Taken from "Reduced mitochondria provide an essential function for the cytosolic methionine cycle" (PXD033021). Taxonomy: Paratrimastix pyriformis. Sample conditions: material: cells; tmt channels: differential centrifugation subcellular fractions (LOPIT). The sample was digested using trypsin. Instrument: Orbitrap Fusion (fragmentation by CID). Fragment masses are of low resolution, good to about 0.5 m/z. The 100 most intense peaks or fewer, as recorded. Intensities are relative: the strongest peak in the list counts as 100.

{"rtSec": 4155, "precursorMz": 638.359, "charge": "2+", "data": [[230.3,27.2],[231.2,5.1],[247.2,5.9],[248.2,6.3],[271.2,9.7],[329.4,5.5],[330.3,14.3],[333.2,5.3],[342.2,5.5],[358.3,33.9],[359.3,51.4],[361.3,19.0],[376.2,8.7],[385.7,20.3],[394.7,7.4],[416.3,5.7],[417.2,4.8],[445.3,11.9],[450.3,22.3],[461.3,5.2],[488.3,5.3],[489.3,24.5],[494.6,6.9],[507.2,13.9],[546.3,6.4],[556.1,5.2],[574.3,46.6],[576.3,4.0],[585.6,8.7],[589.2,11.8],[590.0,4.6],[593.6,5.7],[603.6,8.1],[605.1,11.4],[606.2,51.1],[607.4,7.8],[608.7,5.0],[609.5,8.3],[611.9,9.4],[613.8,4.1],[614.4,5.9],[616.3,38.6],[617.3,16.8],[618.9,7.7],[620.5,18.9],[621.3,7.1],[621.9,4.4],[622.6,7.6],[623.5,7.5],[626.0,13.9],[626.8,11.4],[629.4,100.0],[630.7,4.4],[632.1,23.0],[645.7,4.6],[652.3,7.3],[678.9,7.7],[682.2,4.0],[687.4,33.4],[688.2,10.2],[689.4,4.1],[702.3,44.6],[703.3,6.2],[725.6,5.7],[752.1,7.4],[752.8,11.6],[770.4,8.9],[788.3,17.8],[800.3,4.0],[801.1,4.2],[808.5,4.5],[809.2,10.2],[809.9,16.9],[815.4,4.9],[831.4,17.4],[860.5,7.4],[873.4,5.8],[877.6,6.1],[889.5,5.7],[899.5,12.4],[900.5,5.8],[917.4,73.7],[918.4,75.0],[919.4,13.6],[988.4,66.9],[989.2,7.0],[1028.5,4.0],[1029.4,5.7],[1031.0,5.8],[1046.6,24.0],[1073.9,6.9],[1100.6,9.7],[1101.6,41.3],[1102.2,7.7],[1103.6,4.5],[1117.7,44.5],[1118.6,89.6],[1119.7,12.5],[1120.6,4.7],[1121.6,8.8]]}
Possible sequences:
1. (+229.16)-QSELTEAIR [0.99]
Formula: C51[13C]4H95N14[15N]O19
Cleavages seen: 8 of 8
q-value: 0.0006
Protein match: Mitochondrial Rho GTPase 1 (PAPYR_2826, A0ABQ8UR30)
Position in protein: 243-251
Protein's organism: Paratrimastix pyriformis
Fragment annotation: y2-17 (271.2) | a1 (330.3) | y3-17 (342.2) | b1 (358.3) | y3 (359.3) | b2 (445.3) | y4 (488.3) | a3 (546.3) | b3 (574.3) | y5 (589.2) | y5+i (590.0) | prec-18^2 (629.4) | b4 (687.4) | b4+i (688.2) | y6 (702.3) | y6+i (703.3) | b5-18 (770.4) | b5 (788.3) | y7 (831.4) | b6-18 (899.5) | b6 (917.4) | y8 (918.4) | y8+i (919.4) | b7 (988.4) | b8 (1101.6)